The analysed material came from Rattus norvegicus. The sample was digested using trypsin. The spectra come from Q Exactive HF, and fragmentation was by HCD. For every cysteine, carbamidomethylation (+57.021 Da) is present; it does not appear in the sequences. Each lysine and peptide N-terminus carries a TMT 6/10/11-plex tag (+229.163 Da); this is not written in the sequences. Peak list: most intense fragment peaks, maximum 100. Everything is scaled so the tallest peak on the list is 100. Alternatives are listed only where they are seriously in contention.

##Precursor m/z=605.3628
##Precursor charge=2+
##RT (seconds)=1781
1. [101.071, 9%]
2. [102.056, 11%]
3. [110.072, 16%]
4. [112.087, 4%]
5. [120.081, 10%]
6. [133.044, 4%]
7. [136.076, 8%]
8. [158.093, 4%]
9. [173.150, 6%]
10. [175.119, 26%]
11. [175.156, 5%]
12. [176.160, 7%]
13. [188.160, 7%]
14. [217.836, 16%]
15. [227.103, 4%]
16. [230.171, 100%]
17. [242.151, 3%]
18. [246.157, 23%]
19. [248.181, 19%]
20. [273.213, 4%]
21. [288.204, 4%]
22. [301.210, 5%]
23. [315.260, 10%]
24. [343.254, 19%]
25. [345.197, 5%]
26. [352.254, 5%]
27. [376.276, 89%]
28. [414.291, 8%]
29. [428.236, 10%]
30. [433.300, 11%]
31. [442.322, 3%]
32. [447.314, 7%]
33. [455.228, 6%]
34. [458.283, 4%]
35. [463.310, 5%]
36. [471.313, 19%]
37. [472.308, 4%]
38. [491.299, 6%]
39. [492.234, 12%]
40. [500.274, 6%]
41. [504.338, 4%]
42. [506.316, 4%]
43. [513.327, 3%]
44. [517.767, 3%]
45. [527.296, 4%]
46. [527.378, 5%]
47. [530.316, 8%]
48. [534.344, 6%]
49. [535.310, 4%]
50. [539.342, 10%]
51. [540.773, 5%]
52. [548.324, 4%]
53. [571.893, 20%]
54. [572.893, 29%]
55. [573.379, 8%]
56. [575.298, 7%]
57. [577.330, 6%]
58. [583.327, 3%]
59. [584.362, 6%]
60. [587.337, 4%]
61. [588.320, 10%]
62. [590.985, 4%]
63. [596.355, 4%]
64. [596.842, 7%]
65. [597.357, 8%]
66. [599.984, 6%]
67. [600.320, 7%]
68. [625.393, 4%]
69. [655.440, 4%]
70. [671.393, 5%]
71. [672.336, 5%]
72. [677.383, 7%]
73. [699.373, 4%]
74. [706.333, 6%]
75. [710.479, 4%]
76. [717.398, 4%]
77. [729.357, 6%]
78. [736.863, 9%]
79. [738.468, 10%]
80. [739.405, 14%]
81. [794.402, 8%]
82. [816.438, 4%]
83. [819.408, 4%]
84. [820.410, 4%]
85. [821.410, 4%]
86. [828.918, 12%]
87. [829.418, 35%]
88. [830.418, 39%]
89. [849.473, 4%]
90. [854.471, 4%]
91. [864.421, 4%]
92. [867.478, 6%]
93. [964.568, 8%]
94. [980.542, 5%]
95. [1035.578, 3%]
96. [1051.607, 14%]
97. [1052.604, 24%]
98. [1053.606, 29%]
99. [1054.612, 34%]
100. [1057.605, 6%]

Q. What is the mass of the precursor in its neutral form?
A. Subtract 1.00728 from the m/z and multiply the result by 2: 1208.711 Da.

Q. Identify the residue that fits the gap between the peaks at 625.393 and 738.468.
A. Peak-to-peak difference 113.075; matches leucine or isoleucine (L/I), residue mass 113.084.

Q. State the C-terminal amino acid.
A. It is arginine (R).

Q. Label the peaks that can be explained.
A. intact tag = 230.171 | y1+ = 175.119 | y2+ = 246.157 | b1+ = 343.254 | b2+ = 471.313 | y7+ = 739.405 | immonium E = 102.056 | a1+ = 315.260 | b5+ = 738.468 | immonium Q = 101.071 | b7+ = 964.568 | y4-NH3+ = 455.228 | immonium R-NH3 = 112.087 | p-H2O++ = 596.355 | b4+ = 625.393 | y1-NH3+ = 158.093 | a5+ = 710.479

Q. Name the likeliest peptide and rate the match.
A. LQPGLPEAR
P(correct): 0.98
Other candidates: none found

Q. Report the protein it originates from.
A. Capping protein regulator and myosin 1 linker 1 (Carmil1, A0A8I6A2B1), residues 1218 to 1226; number of other genes with the same peptide: 1.

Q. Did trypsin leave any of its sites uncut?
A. No, none.

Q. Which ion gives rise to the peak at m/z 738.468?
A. That's b5+ at m/z 738.468, in other words the first 5 residues (LQPGL), charge 1+.

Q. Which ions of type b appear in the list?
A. b1, b2, b4, b5 and b7.